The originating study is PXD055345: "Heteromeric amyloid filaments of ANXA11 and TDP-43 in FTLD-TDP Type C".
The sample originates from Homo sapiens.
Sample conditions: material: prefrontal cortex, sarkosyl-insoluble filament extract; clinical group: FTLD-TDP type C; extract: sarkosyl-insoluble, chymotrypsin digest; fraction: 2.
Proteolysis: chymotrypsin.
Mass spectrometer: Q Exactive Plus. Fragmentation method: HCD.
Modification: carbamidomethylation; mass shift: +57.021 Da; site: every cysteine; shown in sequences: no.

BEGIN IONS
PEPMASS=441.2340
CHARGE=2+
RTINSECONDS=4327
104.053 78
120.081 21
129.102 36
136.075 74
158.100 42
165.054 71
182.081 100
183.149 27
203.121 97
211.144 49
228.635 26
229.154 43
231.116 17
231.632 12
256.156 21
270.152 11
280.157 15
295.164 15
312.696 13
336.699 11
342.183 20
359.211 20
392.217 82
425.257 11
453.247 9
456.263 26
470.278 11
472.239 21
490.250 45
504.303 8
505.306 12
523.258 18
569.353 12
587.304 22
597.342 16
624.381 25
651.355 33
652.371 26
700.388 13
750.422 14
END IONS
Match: MVKMPLY (0.99)
Modifications: none | Molecular formula: C41H68N8O9S2 | Monoisotopic mass: 880.4551 Da | Mass error: -1.8 ppm | Cleavages seen: 6 of 6 | Species: Homo sapiens | Neutral mass: 880.453 Da | Order not fixed by the main ion series: none
Fragment annotation: 104.053 -> immonium M; 136.075 -> immonium Y; 182.081 -> y1; 183.149 -> int PL-CO; 203.121 -> a2; 211.144 -> int PL; 231.116 -> b2; 295.164 -> y2; 342.183 -> b3-NH3; 359.211 -> b3; 392.217 -> y3; 456.263 -> int VKMP; 470.278 -> int KMPL; 472.239 -> b4-H2O; 490.250 -> b4; 523.258 -> y4; 587.304 -> b5; 651.355 -> y5; 700.388 -> b6; 750.422 -> y6